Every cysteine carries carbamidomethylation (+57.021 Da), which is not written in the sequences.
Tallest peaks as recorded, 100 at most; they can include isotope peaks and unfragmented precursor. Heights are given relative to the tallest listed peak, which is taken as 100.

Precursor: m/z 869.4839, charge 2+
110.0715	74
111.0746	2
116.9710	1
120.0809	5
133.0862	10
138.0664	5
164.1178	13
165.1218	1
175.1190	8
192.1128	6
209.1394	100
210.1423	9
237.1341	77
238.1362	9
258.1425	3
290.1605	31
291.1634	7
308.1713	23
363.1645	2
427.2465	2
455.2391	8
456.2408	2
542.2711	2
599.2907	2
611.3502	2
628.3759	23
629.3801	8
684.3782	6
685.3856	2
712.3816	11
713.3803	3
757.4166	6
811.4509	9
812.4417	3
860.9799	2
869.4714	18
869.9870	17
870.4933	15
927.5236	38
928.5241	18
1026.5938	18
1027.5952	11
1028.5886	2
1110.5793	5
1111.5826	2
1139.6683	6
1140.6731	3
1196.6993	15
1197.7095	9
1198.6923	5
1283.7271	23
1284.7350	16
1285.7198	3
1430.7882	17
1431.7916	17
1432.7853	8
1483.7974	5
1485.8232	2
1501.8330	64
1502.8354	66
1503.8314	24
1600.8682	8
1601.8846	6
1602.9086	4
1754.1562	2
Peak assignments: Imm-H at 110.0715, Imm-H M+1 at 111.0746, Imm-F at 120.0809, y1 at 175.1190, a2 at 209.1394, a2 M+1 at 210.1423, b2 at 237.1341, b2 M+1 at 238.1362, int(SGL) at 258.1425, b3-H2O at 290.1605, b3-H2O M+1 at 291.1634, b3 at 308.1713, int(AFSG) at 363.1645, y8-NH3++ at 427.2465, b4 at 455.2391, b4 M+1 at 456.2408, b5 at 542.2711, b6 at 599.2907, y6-NH3 at 611.3502, y6 at 628.3759, y6 M+1 at 629.3801, a7 at 684.3782, a7 M+1 at 685.3856, b7 at 712.3816, b7 M+1 at 713.3803, y7 at 757.4166, b8 at 811.4509, p-NH3++ at 860.9799, y9 at 927.5236, y9 M+1 at 928.5241, y10 at 1026.5938, y10 M+1 at 1027.5952, b11 at 1110.5793, b11 M+1 at 1111.5826, y11 at 1139.6683, y11 M+1 at 1140.6731, y12 at 1196.6993, y12 M+1 at 1197.7095, y13 at 1283.7271, y13 M+1 at 1284.7350, y14 at 1430.7882, y14 M+1 at 1431.7916, y14 M+2 at 1432.7853, y15 at 1501.8330, y15 M+1 at 1502.8354, y15 M+2 at 1503.8314
Peptide: HVAFSGLVGLEPATLAR
How sure: 99%
Elemental formula: C79H128N22O22
Precursor mass error: -2.4 ppm
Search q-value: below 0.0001
Protein match: Serine protease 56 (PRSS56, P0CW18)
Precursor neutral mass: 1736.953 Da
Residues the ladder does not order: H1-V2, G9-L10, P12-A16

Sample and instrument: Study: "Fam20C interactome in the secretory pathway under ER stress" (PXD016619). organism=Homo sapiens. Anti-FLAG immunoprecipitation from HepG2 lysates, SDS-PAGE, in-gel trypsin digestion; nano-LC on C18 column, Q Exactive, data-dependent top-20 HCD, positive mode. enzyme=trypsin. The mass spectrometer used was Q Exactive, with HCD as the fragmentation method.